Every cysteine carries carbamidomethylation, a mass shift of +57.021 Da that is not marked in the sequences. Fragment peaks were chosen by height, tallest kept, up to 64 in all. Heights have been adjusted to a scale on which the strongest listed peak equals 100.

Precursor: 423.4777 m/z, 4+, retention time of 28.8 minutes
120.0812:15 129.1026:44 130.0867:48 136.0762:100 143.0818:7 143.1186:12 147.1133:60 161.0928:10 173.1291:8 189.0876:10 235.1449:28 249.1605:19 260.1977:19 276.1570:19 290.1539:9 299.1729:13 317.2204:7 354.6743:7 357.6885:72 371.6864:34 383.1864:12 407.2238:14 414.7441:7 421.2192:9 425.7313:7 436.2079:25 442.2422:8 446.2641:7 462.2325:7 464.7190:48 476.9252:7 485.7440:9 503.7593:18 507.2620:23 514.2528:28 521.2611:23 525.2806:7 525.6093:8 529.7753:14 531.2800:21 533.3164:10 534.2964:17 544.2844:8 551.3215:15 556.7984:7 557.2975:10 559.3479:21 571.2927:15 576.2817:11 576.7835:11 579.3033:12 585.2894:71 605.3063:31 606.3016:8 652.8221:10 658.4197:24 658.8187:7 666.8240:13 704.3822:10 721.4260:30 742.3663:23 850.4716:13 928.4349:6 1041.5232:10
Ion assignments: y1-H2O+ at 129.1026, y1-NH3+ at 130.0867, Imm-Y at 136.0762, y1+ at 147.1133, a2+ at 235.1449, y2+ at 260.1977, GIQ internal at 299.1729, b7++ at 421.2192, IRGD internal at 442.2422, GIQY internal at 462.2325, y12+++ at 476.9252, b8++ at 485.7440, b9++ at 514.2528, y13+++ at 531.2800, y4-NH3+ at 534.2964, y4+ at 551.3215, y10-H2O++ at 571.2927, b6+ at 704.3822, y6+ at 721.4260, y7+ at 850.4716
Proposed peptides:
1. VYIRGDHEGIQYIK: 0.99
Modified residues: none
Elemental formula: C77H119N21O22
Theoretical neutral mass: 1689.8839 Da
Intensity explained: 41%
Bonds covered: 9 of 13
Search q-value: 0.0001
Order not fixed by the main ion series: I3-D6, Q11-Y12

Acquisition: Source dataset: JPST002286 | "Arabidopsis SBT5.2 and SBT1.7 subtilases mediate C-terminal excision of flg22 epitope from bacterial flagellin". The sample: organism: Arabidopsis thaliana; strain: Columbia; material: submerged culture medium; genotype: wild type; medium: B5 liquid medium with 1% sucrose; extract: Lys-C/trypsin digest. Digest: trypsin. Note that the data were acquired on Q Exactive with HCD fragmentation.